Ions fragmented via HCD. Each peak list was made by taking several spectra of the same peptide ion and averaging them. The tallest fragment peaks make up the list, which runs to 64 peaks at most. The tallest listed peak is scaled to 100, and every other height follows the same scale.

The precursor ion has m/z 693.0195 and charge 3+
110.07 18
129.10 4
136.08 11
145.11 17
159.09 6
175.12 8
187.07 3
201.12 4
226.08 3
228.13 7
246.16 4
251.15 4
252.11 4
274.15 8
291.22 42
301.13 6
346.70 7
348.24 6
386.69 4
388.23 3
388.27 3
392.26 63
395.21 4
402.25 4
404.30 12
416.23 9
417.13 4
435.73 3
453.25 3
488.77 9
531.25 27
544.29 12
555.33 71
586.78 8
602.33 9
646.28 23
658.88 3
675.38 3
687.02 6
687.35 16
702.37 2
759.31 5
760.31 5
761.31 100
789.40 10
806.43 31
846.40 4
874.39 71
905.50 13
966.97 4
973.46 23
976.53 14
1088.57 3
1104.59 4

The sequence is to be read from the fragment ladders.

Precursor record: m/z 693.0195 | charge 3+ | neutral mass 2076.037 Da.

Stepping through the y ions from the C-terminus, beginning from water plus a proton (19.018):
y1 291.22: +272.20 = K(+144.10)
y2 392.26: +101.04 = T
y3 555.33: +163.07 = Y
y5 806.43: +251.10 = possibly H + N (order not shown)
y6 905.50: +99.07 = V
y7 976.53: +71.03 = A
y8 1104.59: +128.06 = Q
Subtracting the last y ion from MH+: 972.45 = residues not identified by this step

Reading from the N-terminal end, the b series starts at a proton (1.007):
b1 274.15: +273.14 = E with the terminal +144.10
b3 416.23: +142.08 = possibly A + A
b4 531.25: +115.02 = D
b5 646.28: +115.03 = D
b6 761.31: +115.03 = D
b7 874.39: +113.08 = L/I
b8 973.46: +99.07 = V

From these steps alone: [+144.1021]-E(142.08 Da)DDDLVQAV(251.10 Da)YTK[+144.1021]. Mass does not tell L from I, so L stands for either.

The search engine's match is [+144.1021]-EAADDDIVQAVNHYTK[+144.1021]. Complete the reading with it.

142.08 = AA (calculated 142.074)
251.10 = NH (calculated 251.102)
Calculated mass 2076.037 Da; observed 2076.037 Da.

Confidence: high, 99%
Marked peaks: {"immonium H": 110.07, "immonium Y": 136.08, "whole tag": 145.11, "int(AD)": 187.07, "int(VQ)": 228.13, "a1+": 246.16, "int(NH)": 252.11, "b1+": 274.15, "y1+": 291.22, "int(HY)": 301.13, "y4++": 346.70, "a3+": 388.23, "y2+": 392.26, "y5-NH3++": 395.21, "b3+": 416.23, "int(ADDD)": 417.13, "y6++": 453.25, "y7++": 488.77, "b4+": 531.25, "y8-NH3++": 544.29, "y3+": 555.33, "y9++": 602.33, "b5+": 646.28, "y10++": 658.88, "precursor-H2O+++": 687.02, "precursor-NH3+++": 687.35, "b6+": 761.31, "y5-NH3+": 789.40, "y5+": 806.43, "a7+": 846.40, "b7+": 874.39, "y6+": 905.50, "b8+": 973.46, "y7+": 976.53, "y8+": 1104.59}